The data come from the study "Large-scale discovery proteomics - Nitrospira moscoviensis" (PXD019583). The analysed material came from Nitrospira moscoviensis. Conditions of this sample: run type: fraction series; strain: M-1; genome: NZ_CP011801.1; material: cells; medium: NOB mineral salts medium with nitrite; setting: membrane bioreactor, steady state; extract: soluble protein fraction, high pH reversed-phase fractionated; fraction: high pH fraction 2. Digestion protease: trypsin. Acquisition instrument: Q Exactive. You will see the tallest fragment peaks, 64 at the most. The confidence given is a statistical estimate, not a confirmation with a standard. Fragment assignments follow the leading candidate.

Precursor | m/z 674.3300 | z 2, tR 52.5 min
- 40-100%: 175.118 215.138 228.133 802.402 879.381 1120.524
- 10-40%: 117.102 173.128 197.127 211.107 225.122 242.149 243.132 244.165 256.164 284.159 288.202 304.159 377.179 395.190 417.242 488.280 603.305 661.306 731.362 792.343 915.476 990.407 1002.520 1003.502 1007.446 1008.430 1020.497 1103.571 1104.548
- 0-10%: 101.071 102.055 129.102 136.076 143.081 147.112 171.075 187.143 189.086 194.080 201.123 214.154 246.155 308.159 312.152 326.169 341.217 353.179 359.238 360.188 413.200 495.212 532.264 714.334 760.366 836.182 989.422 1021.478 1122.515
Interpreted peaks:
y1 175.118
y2 288.202
y3 417.242
y4 532.264
y5 661.306
y6 792.343
y7 879.381
y8 1007.446
y9 1120.524
b2 228.133
b3 341.217
y8-H2O 989.422
y8-NH3 990.407
y8-H2O++ 495.212
b2-NH3 211.107
imm. Q 101.071
imm. E 102.055
Call: VQIQSMEDEIR [very high]
Mods: none
Molecular formula: C55H94N16O21S
Theoretical neutral mass: 1346.6500 Da
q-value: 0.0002
Protein: Proteasome-associated ATPase (arc, A0A0K2GG68)
Residues whose order the peaks leave open: V1-Q2
Further peaks fit a co-eluting peptide: ELTSLAQDEIAR, charge 2, m/z 673.35; its peaks: b2 243.132, y2 246.155, y3 359.238, y4 488.280, y5 603.305, y6 731.362, y7 802.402, y9 1002.520